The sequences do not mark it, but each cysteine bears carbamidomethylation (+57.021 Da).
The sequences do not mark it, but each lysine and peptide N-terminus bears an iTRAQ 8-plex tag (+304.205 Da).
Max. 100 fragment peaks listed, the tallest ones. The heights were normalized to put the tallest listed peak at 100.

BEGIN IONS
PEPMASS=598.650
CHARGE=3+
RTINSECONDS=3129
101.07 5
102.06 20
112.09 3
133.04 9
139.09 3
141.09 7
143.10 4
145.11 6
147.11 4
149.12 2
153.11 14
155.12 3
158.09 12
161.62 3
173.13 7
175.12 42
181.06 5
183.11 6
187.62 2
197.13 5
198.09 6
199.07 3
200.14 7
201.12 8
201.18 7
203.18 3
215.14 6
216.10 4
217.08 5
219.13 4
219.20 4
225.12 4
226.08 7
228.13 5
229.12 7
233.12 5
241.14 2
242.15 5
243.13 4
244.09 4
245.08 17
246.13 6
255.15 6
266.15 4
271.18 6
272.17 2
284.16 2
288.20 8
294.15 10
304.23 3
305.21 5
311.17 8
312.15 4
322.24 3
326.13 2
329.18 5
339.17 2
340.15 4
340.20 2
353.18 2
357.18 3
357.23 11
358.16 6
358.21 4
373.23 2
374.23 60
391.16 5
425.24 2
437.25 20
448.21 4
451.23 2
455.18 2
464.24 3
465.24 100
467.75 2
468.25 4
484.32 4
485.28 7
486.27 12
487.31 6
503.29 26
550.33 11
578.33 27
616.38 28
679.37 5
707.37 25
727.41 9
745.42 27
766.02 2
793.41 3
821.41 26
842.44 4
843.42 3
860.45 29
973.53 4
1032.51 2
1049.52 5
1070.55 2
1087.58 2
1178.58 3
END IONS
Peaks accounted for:
  175.12 y1
  288.20 y2
  503.29 y4
  616.38 y5
  745.42 y6
  860.45 y7
  973.53 y8
  1087.58 y9
  465.24 b1
  578.33 b2
  707.37 b3
  821.41 b4
  1049.52 b6
  1178.58 b7
  158.09 y1-NH3
  271.18 y2-NH3
  357.23 y3-H2O
  358.21 y3-NH3
  485.28 y4-H2O
  486.27 y4-NH3
  727.41 y6-H2O
  842.44 y7-H2O
  843.42 y7-NH3
  1070.55 y9-NH3
  1032.51 b6-NH3
  437.25 a1
  550.33 a2
  679.37 a3
  173.13 internal SL-CO
  183.11 internal SL-H2O
  198.09 internal QS-H2O
  200.14 internal NL-CO
  201.12 internal SL
  215.14 internal IE-CO
  216.10 internal QS
  217.08 internal DE-CO
  225.12 internal IE-H2O
  226.08 internal EN-H2O
  228.13 internal NL
  229.12 internal LD
  242.15 internal LQ
  243.13 internal IE
  244.09 internal EN
  245.08 internal DE
  311.17 internal LQS-H2O
  329.18 internal LQS
  339.17 internal IEN-H2O
  340.15 internal LDE-H2O
  357.18 internal IEN
  358.16 internal LDE
  101.07 immonium Q
  102.06 immonium E
  112.09 immonium R-NH3
  133.04 immonium C(cam)
  305.21 whole tag
Proposed peptide: CIENLDELQSLR
Confidence: 99%
PTMs: only the fixed ones; Chemical formula: C68[13C]7H128N21[15N]O26S; Calculated mass: 1792.9296 Da; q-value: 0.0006; Stretches of unproven order: Q9-S10

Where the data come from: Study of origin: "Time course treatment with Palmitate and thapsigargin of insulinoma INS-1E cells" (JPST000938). Sampled organism(s): Rattus rattus. Recorded for this sample: material: INS-1E insulinoma cells; strain: INS-1E. Digestion: trypsin. Mass spectrometer: LTQ Orbitrap Velos. Fragmentation method: HCD.